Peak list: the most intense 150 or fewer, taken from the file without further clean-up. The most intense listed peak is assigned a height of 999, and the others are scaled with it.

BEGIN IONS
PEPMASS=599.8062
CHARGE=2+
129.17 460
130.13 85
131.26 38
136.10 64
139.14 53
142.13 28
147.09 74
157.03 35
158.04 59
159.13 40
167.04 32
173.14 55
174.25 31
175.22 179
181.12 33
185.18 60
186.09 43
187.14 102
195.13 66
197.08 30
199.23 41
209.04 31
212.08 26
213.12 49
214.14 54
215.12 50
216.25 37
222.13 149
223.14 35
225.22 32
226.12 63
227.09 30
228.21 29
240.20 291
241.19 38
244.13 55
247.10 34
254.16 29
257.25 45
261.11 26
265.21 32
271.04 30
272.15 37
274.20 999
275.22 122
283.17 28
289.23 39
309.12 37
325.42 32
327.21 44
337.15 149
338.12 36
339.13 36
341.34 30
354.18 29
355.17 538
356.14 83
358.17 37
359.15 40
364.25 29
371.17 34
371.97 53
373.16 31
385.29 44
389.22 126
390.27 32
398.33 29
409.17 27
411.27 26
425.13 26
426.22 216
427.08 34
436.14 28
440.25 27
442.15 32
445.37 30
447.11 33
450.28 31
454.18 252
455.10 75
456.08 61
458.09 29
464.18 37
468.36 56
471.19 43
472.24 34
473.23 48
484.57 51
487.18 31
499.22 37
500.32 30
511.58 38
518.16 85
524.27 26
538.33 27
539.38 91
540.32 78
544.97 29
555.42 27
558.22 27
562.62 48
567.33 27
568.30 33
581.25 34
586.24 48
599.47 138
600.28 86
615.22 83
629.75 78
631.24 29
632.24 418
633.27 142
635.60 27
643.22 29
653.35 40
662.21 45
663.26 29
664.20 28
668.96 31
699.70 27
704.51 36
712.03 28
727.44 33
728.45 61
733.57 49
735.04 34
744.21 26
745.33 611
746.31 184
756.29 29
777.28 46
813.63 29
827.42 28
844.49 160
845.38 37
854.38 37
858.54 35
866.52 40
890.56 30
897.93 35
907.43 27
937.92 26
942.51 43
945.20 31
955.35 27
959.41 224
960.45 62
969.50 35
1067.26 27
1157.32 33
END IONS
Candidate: [Ammonia-loss]-QKDVLNEDVR
Confidence in the match: 0.99
Other contenders: none
Theoretical neutral mass: 1197.5990 Da
Precursor error: -0.9 ppm
Observed mass: 1197.598 Da
Order not shown by the fragments: Q1-K2
Identified fragments: [(175.22, "y1"), (222.13, "b2-H2O"), (240.20, "b2"), (274.20, "y2"), (327.21, "a3"), (337.15, "b3-H2O"), (355.17, "b3"), (356.14, "b3 iso1"), (389.22, "y3"), (390.27, "y3 iso1"), (426.22, "a4"), (454.18, "b4"), (455.10, "b4 iso1"), (518.16, "y4"), (539.38, "a5"), (567.33, "b5"), (615.22, "y5-NH3"), (632.24, "y5"), (633.27, "y5 iso1"), (745.33, "y6"), (746.31, "y6 iso1"), (844.49, "y7"), (845.38, "y7 iso1"), (907.43, "b8-H2O"), (959.41, "y8"), (960.45, "y8 iso1")]

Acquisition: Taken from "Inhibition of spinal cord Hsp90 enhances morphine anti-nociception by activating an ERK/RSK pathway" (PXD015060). The sample under study is from Mus musculus. The sample: material: spinal cord lysate; extract: SDS-PAGE gel slice, in-gel trypsin digest. The spectra were recorded on Orbitrap Fusion Lumos. Fragment masses are of low resolution, good to about 0.5 m/z.